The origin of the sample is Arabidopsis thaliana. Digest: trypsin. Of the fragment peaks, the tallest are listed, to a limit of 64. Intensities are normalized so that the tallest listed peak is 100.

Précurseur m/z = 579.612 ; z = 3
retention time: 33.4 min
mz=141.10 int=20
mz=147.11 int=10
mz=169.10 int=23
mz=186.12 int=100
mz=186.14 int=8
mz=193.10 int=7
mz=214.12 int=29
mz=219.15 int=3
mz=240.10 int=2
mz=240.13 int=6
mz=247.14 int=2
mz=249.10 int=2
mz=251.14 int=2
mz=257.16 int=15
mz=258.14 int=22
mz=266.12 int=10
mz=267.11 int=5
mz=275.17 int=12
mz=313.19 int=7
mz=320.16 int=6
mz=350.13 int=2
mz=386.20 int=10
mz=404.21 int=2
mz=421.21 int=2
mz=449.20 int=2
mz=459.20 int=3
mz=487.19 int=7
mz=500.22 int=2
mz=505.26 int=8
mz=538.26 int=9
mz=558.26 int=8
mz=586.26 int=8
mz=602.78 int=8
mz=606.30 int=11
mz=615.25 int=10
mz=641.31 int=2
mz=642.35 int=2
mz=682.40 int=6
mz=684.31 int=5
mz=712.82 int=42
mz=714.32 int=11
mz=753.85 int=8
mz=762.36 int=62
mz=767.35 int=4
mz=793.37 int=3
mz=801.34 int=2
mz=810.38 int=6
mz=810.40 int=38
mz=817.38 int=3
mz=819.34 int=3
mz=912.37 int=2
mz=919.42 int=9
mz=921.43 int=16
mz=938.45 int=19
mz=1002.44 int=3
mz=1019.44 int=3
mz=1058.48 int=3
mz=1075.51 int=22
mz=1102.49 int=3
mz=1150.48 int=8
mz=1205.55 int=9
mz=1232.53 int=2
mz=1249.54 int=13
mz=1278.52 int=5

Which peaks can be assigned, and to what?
{"y1 +K": 147.11, "y2 +Q": 275.17, "y3 +E": 404.21, "y4 +T": 505.26, "y5 +T": 606.30, "y7 +GF": 810.40, "y8 +Q": 938.45, "y9 +H": 1075.51, "y9++": 538.26, "y10++ +E": 602.78, "y11++ +Y": 684.31, "y12++ +G": 712.82, "y13++ +V": 762.36, "b2 +NV": 214.12, "b3 +V": 313.19, "y2-H2O": 257.16, "y2-NH3": 258.14, "y3-H2O": 386.20, "y7-NH3": 793.37, "y8-NH3": 921.43, "y9-NH3": 1058.48, "y13-NH3++": 753.85, "a2": 186.12, "EH-H2O internal": 249.10, "HQ internal": 266.12, "EH internal": 267.11, "VGY internal": 320.16, "GYE internal": 350.13, "VGYE internal": 449.20, "GYEH internal": 487.19}

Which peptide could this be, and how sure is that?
{"NVVGYEHQGFTTEQK": "99%"}

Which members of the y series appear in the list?
y1, y2, y3, y4, y5, y7, y8, y9, y10, y11, y12 and y13.